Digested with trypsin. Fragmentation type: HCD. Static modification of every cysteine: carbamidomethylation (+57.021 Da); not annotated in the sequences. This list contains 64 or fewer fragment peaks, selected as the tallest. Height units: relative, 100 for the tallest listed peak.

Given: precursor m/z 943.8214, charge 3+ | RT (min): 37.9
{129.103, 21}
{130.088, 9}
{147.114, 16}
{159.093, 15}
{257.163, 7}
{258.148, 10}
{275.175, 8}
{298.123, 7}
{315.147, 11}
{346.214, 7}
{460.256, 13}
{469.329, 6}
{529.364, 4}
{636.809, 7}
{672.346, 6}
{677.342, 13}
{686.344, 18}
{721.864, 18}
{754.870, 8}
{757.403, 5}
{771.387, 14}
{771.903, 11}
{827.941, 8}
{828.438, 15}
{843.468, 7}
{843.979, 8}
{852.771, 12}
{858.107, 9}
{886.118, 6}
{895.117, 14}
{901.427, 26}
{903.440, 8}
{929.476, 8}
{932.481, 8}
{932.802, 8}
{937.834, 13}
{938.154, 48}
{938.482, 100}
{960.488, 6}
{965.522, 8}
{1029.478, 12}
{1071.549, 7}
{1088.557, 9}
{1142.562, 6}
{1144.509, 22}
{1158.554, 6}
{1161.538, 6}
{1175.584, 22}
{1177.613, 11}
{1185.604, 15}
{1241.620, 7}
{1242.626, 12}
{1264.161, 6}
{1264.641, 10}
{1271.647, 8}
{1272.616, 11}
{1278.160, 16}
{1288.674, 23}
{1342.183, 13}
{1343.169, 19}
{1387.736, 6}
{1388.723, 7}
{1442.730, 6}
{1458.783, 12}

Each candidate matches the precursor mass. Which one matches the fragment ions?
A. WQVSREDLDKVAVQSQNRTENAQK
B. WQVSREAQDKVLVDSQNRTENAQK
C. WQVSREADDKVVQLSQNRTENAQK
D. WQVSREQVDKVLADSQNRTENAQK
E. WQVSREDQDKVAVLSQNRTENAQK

WQVSREDQDKVAVLSQNRTENAQK, choice E.

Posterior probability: 0.99
Explained peaks: y1 +K at 147.114, y2 +Q at 275.175, y3 +A at 346.214, y4 +N at 460.256, y8 at 960.488, y9 +Q at 1088.557, y10 +S at 1175.584, y11 +L at 1288.674, y12 +V at 1387.736, y13 +A at 1458.783, y15++ +KV at 843.468, b2 +WQ at 315.147, b7 at 901.427, b8 +Q at 1029.478, b9 +D at 1144.509, b10 +K at 1272.616, b10++ at 636.809, b11++ +V at 686.344, b12 +A at 1442.730, b12++ at 721.864, b13++ +V at 771.387, b14++ +L at 827.941, b20++ at 1185.604, b21++ +N at 1242.626, b22++ +A at 1278.160, b23++ +Q at 1342.183, y1-H2O at 129.103, y1-NH3 at 130.088, y2-H2O at 257.163, y2-NH3 at 258.148, y6-H2O at 672.346, y7-H2O at 828.438, y10-NH3 at 1158.554, y11-NH3 at 1271.647, b2-NH3 at 298.123, b11-H2O++ at 677.342, precursor-H2O+++ at 937.834, precursor-NH3+++ at 938.154, imm. W at 159.093, precursor-NH3+++ isotope at 938.482